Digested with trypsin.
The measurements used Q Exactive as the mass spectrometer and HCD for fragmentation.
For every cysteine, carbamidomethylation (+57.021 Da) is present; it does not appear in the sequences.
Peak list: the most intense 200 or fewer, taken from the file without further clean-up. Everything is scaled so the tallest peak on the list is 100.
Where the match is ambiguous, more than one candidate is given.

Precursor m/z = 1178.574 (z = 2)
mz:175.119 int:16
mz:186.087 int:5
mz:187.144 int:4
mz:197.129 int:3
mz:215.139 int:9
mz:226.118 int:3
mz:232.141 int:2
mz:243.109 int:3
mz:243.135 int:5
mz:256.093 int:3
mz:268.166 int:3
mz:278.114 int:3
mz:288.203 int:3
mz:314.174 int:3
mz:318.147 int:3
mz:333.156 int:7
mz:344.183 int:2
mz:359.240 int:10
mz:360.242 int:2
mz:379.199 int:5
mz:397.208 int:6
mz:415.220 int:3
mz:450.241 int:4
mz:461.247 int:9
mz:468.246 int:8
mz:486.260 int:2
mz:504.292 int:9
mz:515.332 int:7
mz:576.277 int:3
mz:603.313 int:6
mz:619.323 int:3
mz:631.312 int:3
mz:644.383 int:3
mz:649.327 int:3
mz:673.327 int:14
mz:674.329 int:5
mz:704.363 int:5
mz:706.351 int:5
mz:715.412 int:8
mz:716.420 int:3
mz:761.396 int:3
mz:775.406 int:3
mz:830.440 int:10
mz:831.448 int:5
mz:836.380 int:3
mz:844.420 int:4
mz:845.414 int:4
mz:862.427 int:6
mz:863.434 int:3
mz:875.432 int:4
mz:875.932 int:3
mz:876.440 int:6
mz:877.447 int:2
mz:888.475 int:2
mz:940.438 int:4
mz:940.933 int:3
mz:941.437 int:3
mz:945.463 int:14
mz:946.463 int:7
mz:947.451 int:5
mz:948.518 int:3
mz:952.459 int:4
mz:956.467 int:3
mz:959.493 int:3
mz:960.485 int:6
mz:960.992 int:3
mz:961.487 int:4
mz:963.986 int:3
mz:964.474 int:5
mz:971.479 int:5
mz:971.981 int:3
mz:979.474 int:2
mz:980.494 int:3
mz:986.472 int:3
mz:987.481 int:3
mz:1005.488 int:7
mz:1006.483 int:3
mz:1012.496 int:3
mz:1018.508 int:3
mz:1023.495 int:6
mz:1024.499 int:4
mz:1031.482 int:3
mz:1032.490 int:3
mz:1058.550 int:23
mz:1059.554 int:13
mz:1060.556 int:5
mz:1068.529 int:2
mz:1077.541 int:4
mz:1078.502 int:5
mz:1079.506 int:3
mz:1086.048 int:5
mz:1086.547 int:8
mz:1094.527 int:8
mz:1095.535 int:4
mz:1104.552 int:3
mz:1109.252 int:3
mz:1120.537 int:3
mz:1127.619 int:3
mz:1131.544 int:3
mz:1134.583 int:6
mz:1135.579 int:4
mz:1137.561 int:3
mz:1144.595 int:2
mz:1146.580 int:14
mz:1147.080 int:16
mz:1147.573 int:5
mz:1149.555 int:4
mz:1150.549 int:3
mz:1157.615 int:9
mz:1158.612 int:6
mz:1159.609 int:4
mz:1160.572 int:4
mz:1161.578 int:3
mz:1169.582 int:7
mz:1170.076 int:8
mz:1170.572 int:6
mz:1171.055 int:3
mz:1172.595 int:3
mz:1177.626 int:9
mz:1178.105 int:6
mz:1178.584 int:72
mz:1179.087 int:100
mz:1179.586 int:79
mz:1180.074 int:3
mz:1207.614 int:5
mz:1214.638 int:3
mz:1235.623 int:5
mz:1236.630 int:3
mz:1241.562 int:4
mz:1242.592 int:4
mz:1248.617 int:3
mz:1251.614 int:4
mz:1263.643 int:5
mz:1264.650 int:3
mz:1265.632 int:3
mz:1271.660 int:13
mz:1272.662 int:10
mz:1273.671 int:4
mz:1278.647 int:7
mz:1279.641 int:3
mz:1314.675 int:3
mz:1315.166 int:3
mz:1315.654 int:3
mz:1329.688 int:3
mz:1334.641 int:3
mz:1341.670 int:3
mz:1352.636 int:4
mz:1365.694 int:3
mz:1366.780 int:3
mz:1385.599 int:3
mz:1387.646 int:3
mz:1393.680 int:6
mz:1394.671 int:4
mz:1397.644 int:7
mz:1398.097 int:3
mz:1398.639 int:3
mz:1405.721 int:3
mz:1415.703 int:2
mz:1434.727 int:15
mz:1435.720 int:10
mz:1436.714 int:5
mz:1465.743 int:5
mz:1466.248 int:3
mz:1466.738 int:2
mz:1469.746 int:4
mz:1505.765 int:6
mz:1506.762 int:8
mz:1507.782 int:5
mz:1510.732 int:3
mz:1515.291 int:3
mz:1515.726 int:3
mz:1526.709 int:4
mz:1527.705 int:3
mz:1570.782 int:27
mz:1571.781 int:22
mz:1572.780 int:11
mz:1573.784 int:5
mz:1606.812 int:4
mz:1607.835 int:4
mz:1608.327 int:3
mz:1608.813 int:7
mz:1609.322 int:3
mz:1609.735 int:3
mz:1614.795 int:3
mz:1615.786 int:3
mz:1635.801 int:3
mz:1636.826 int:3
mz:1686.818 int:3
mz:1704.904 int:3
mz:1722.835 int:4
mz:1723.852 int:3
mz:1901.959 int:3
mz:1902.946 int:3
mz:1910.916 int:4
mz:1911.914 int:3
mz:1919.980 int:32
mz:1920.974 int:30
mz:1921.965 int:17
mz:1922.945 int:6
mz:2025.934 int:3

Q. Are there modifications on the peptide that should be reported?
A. Yes, this peptide carries oxidation on M15.

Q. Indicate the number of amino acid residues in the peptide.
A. A total of 22 residues.

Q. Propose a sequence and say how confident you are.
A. GQFISTSEIDALAAM[Oxidation]VSDSNKR
Certainty: 99%

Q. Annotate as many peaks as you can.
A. 175.12 (y1) | 504.29 (y4) | 619.32 (y5) | 706.35 (y6) | 952.46 (y8) | 1023.50 (y9) | 1094.53 (y10) | 1207.61 (y11) | 1278.65 (y12) | 1393.68 (y13) | 1506.76 (y14) | 1635.80 (y15) | 1722.84 (y16) | 1910.92 (y18) | 1012.50 (y19²⁺) | 1086.05 (y20²⁺) | 186.09 (b2) | 333.16 (b3) | 1078.50 (b10) | 1149.56 (b11) | 959.49 (y9-CH4SO) | 1005.49 (y9-H2O) | 631.31 (y12-NH3²⁺) | 1329.69 (y13-CH4SO) | 947.45 (y18-NH3²⁺) | 945.46 (b9-H2O) | 1131.54 (b11-H2O) | 1146.58 (parent-CH4SO²⁺) | 1169.58 (parent-H2O²⁺) | 1178.58 (parent²⁺) | 318.15 (internal AM[Oxidation]V) | 946.46 (b9-H2O iso1) | 1006.48 (y9-H2O iso1) | 1024.50 (y9 iso1) | 1079.51 (b10 iso1) | 1086.55 (y20²⁺ iso1) | 1095.54 (y10 iso1) | 1147.08 (parent-CH4SO²⁺ iso1) | 1147.57 (parent-CH4SO²⁺ iso2) | 1150.55 (b11 iso1) | 1170.08 (parent-H2O²⁺ iso1) | 1170.57 (parent-H2O²⁺ iso2) | 1179.09 (parent²⁺ iso1) | 1179.59 (parent²⁺ iso2) | 1279.64 (y12 iso1) | 1723.85 (y16 iso1) | 1911.91 (y18 iso1)

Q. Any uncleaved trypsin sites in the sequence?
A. The sequence shows 1: after K21.

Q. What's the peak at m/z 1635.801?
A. m/z 1635.801 = y15; the last 15 residues (EIDALAAMVSDSNKR), charge 1+.